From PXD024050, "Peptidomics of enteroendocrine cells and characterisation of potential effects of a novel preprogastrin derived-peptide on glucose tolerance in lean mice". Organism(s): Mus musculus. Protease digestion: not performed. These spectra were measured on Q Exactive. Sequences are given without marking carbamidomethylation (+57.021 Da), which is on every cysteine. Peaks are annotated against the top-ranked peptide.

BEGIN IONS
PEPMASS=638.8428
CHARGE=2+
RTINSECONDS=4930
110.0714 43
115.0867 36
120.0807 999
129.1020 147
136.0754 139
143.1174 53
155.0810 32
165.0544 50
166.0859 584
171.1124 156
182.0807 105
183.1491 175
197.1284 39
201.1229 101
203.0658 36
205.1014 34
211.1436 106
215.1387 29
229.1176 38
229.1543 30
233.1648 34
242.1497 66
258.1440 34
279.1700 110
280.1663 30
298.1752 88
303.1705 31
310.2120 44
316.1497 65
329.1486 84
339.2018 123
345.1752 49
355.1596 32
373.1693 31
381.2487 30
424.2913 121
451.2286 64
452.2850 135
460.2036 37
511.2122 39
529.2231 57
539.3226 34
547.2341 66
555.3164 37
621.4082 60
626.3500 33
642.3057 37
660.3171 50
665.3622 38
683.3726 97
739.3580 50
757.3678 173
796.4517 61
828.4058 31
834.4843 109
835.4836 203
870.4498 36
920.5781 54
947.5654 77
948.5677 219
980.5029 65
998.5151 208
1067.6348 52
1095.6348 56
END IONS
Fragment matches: 120.0807 [imm F] | 143.1174 [a2] | 166.0859 [y1] | 171.1124 [b2] | 183.1491 [internal PI-CO] | 201.1229 [internal IS] | 203.0658 [internal SD] | 211.1436 [internal PI] | 229.1176 [internal DL] | 242.1497 [b3] | 258.1440 [internal SGL] | 279.1700 [y2] | 280.1663 [internal PIS-H2O] | 298.1752 [internal PIS] | 316.1497 [internal LSD] | 339.2018 [b4] | 345.1752 [internal ISSG] | 373.1693 [internal GLSD] | 424.2913 [a5] | 452.2850 [b5] | 539.3226 [b6] | 555.3164 [internal PISSGL] | 626.3500 [b7] | 665.3622 [b8-H2O] | 683.3726 [b8] | 796.4517 [b9] | 980.5029 [b11-H2O] | 998.5151 [b11]
Best candidate: LGAPISSGLSDLF (99%)
Modifications: none; Molecular formula: C58H93N13O19; Calculated monoisotopic mass: 1275.6711 Da; Precursor error: -0.0 ppm; Intensity explained: 60%; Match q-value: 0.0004; Protein: AP-1 complex subunit beta-1 (Ap1b1, O35643); Protein's organism: Mus musculus